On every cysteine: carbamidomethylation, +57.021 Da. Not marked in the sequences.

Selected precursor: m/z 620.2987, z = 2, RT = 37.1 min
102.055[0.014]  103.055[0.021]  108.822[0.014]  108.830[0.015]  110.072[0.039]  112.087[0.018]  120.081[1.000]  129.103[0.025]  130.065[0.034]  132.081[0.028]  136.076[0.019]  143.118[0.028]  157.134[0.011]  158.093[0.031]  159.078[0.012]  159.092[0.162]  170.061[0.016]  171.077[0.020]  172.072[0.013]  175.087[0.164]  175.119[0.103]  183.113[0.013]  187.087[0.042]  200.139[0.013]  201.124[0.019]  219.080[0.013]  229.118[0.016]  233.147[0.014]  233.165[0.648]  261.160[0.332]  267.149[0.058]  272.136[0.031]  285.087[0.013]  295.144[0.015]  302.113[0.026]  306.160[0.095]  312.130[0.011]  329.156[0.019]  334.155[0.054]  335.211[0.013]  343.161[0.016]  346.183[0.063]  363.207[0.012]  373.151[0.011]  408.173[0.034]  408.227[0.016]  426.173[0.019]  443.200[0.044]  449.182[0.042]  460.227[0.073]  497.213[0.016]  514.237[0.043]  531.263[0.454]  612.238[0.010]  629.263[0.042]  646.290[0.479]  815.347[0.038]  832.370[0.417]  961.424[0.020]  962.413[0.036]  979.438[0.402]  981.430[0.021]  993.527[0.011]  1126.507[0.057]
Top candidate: LFFWDANGNR - very strong
PTMs: none
Chemical formula: C58H78N16O15
Calculated monoisotopic mass: 1238.5833 Da
Precursor mass error: -0.3 ppm
Cleavages seen: 8 of 9
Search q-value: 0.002
Cleavage: one end was not made by the enzyme
Order not fixed by the main ion series: G8-N9
Identified fragments:
112.087: imm(R-NH3)
120.081: imm(F)
158.093: y1-NH3
159.092: imm(W)
172.072: int NG
175.119: y1
233.165: a2
261.160: b2
267.149: int FF-CO
272.136: y2-NH3
295.144: int FF
302.113: int WD
306.160: int FW-CO
329.156: y3-NH3
334.155: int FW
346.183: y3
373.151: int WDA
408.173: y7-NH3²⁺
408.227: b3
443.200: y4-NH3
449.182: int FWD
460.227: y4
514.237: y5-NH3
531.263: y5
629.263: y6-NH3
646.290: y6
815.347: y7-NH3
832.370: y7
961.424: y8-H2O
962.413: y8-NH3
979.438: y8
1126.507: y9

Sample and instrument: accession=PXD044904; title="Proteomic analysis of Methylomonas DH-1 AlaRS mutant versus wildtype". Source species: Methylomonas sp. Sample details: strain: DH-1; material: cells; medium: nitrate mineral salts medium with 20% methane. Digestion was done with trypsin. For these measurements the instrument was Q Exactive Plus and fragmentation was done by HCD.